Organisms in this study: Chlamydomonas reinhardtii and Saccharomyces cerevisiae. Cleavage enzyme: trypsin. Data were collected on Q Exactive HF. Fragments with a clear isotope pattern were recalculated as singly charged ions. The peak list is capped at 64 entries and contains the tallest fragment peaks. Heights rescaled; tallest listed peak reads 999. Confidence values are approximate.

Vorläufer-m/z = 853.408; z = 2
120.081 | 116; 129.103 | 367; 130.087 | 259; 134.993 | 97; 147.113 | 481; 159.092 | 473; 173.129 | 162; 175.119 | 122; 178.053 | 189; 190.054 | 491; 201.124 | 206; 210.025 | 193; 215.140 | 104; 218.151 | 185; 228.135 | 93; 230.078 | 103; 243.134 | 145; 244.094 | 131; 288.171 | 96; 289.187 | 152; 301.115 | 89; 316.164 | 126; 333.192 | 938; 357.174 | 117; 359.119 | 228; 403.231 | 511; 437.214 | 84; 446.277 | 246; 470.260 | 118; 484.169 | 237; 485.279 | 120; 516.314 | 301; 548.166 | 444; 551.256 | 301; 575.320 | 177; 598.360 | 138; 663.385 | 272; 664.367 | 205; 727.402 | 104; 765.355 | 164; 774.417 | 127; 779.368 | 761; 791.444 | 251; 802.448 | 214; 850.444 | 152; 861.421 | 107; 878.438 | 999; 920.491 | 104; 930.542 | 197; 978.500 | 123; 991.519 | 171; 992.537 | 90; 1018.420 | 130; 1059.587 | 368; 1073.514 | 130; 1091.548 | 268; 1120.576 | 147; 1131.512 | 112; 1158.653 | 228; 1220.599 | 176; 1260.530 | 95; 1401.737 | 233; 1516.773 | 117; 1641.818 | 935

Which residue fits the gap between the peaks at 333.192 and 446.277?
Between the peaks lies a gap of 113.085, matching leucine or isoleucine (L/I), for which the residue mass is 113.084.

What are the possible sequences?
(ac)-M(ox)DNEVEKNIEIWK
Match confidence: 0.99

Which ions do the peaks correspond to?
y1-H2O = 129.10, y1-NH3 = 130.09, y1 = 147.11, imm W = 159.09, b1 = 190.05, y2-NH3 = 316.16, y2 = 333.19, DNE internal = 359.12, y3 = 446.28, NIEI internal = 470.26, b4-CH4SO = 484.17, b4 = 548.17, y4 = 575.32, y6 = 802.45, y7 = 930.54, b8 = 1018.42, y8 = 1059.59, y9 = 1158.65, y11 = 1401.74, y12 = 1516.77

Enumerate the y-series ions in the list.
y1, y2, y3, y4, y6, y7, y8, y9, y11 and y12.

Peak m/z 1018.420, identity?
m/z 1018.420 corresponds to b8, i.e. the first 8 residues (MDNEVEKN), charge 1+.